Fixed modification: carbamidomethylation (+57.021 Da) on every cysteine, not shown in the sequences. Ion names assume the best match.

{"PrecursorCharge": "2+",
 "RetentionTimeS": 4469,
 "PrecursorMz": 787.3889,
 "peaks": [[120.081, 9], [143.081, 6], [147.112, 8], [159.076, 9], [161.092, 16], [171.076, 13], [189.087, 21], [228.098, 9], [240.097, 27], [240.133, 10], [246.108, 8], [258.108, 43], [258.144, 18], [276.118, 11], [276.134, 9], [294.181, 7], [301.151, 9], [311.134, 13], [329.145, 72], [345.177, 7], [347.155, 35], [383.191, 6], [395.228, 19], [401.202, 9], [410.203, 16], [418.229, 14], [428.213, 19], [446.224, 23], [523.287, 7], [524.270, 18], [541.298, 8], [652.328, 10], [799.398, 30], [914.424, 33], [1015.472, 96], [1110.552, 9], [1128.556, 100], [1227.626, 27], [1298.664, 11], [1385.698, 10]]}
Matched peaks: y(1) (147.112), y(2) (294.181), y(3) (395.228), y(4) (524.270), y(5) (652.328), y(6) (799.398), y(7) (914.424), y(8) (1015.472), y(9) (1128.556), y(10) (1227.626), y(11) (1298.664), y(12) (1385.698), b(2) (189.087), b(3) (276.118), b(4) (347.155), b(5) (446.224), y(9)-H2O (1110.552), b(2)-H2O (171.076), b(3)-H2O (258.108), b(4)-H2O (329.145), b(5)-H2O (428.213), b(6)-H2O (541.298), a(2) (161.092), a(5) (418.229), internal SA (159.076), internal SSA-H2O (228.098), internal SAV-H2O (240.133), internal SSA (246.108), internal SAV (258.144), internal FQ (276.134), internal SSAV (345.177), immonium F (120.081)
Matches:
1) TSSAVLTDFQETFK [99%]
Modifications: none
Elemental formula: C70H108N16O25
Calculated mass: 1572.7672 Da
Precursor mass error: -2.5 ppm
Share of listed intensity explained: 89%
Backbone bonds with an ion: 12 of 13
Peptide ends: one end was not made by the enzyme

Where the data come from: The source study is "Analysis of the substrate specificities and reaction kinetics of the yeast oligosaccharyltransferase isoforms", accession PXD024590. Source species: Saccharomyces cerevisiae. Sample details: strain: BY4742 derivative; material: purified oligosaccharyltransferase complex; genotype: OST3 complex only (ost6 deletion, OST3 overexpression, OST4-1D4 tag); extract: tryptic peptides, EndoH deglycosylated. Cleavage enzyme: trypsin. Mass spectrometer Q Exactive, fragmentation HCD.